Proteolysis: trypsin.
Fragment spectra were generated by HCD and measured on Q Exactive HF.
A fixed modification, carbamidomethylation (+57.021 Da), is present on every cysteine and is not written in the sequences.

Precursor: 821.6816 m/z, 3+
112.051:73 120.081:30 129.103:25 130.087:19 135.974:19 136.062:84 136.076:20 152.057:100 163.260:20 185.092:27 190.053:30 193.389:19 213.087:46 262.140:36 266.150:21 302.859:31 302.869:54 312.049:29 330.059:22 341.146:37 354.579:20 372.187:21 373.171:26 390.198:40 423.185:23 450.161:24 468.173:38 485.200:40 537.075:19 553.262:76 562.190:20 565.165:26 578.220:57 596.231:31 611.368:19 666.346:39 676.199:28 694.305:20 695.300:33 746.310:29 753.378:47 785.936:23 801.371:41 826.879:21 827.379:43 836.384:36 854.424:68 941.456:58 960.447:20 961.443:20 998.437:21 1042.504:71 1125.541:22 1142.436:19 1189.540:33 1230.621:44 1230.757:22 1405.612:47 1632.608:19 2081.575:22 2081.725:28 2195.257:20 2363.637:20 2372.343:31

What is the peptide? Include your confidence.
(pyro)-QGSPDQVS(ph)PVSEM(ox)TSTSLYQDK 99%

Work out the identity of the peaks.
y(2) = 262.140 | y(3) = 390.198 | y(4) = 553.262 | y(5) = 666.346 | y(6) = 753.378 | y(7) = 854.424 | y(8) = 941.456 | y(9) = 1042.504 | y(10) = 1189.540 | y(12) = 1405.612 | y(14)^2 = 801.371 | y(17)^2 = 998.437 | b(5) = 468.173 | b(6) = 596.231 | b(7) = 695.300 | y(1)-18 = 129.103 | y(1)-17 = 130.087 | y(3)-18 = 372.187 | y(3)-17 = 373.171 | y(10)-64 = 1125.541 | y(12)-18^2 = 694.305 | b(5)-18 = 450.161 | b(6)-18 = 578.220 | b(10)-98 = 960.447 | int(SP) = 185.092 | int(PD) = 213.087 | int(PDQ) = 341.146 | Y immonium = 136.076 | b(10)-98+i = 961.443

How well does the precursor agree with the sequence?
The expected m/z is 821.6805, making the error +1.4 ppm.